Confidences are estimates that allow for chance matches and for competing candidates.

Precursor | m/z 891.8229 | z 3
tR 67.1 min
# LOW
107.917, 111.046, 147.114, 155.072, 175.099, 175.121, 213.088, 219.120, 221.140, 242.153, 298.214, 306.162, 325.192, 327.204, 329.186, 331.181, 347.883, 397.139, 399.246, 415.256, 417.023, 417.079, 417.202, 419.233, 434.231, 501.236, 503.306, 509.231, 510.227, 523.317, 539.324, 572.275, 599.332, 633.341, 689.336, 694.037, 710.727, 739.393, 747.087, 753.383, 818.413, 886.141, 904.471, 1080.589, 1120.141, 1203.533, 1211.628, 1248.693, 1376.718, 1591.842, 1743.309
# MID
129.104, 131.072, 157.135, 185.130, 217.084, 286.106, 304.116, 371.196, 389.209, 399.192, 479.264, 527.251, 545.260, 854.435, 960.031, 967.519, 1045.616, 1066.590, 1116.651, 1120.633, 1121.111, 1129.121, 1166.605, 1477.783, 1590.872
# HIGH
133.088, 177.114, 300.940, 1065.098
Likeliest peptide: TN(deam)SIQPLNTIITEMAPDKLLGFQK (prob. 0.98)
PTMs: deamidation on N2; Mass error: +14.0 ppm; Cleavages seen: 11 of 23; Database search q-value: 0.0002
Ion assignments: 129.104 y1-H2O | 147.114 y1 | 217.084 b2 | 286.106 b3-H2O | 304.116 b3 | 325.192 internal PLN | 329.186 internal SIQ | 389.209 a4 | 399.192 b4-H2O | 417.202 b4 | 479.264 y4 | 523.317 y9++ | 527.251 b5-H2O | 539.324 internal PLNTI | 545.260 b5 | 739.393 y13++ | 886.141 precursor-NH3+++ | 960.031 y17++ | 1045.616 y9 | 1065.098 y19++ | 1116.651 y10 | 1129.121 y20++ | 1477.783 y13 | 1590.872 y14

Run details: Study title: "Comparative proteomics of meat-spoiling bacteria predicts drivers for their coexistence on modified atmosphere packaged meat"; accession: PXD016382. Conditions of this sample: material: bacterial cells; medium: meat simulation medium; time: exponential growth phase. Protease: trypsin. Spectra from Q Exactive HF-X, fragmentation method HCD.